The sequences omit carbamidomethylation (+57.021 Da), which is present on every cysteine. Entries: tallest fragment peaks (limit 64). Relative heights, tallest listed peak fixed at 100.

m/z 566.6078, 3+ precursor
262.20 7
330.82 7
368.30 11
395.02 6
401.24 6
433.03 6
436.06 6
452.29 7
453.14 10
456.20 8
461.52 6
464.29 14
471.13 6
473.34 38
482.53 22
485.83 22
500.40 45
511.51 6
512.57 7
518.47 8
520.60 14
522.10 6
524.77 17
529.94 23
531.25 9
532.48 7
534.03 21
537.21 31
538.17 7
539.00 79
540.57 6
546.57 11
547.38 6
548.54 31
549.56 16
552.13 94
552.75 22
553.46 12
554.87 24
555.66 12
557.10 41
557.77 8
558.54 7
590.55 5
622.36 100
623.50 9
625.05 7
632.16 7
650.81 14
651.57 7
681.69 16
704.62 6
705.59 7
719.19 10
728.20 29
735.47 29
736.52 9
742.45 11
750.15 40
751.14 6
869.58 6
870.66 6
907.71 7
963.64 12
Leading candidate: SRFEGSLSVLGECEK
Confidence in the match: leaning
Precursor neutral mass: 1696.802 Da
Assignments: 622.36 -> y5, 735.47 -> y6 +L, 368.30 -> y6²⁺, 461.52 -> y8²⁺ +SV, 728.20 -> y13²⁺, 433.03 -> b8²⁺, 963.64 -> b9 +V, 482.53 -> b9²⁺, 539.00 -> b10²⁺ +L, 632.16 -> b12²⁺ +GE, 719.19 -> y13-H2O²⁺, 473.34 -> b9-H2O²⁺, 529.94 -> b10-H2O²⁺, 623.50 -> y5+i, 736.52 -> y6+i

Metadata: The sample is from Trypanosoma brucei brucei TREU927. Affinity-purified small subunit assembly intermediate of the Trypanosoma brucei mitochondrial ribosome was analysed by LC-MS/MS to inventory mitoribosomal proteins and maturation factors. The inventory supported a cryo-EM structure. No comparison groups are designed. Sample conditions: strain: TREU927; material: affinity-purified mitoribosomal small subunit assembly intermediate. The proteins were cleaved with trypsin. The data come from LTQ Orbitrap Elite. Fragment masses are of low resolution, good to about 0.5 m/z.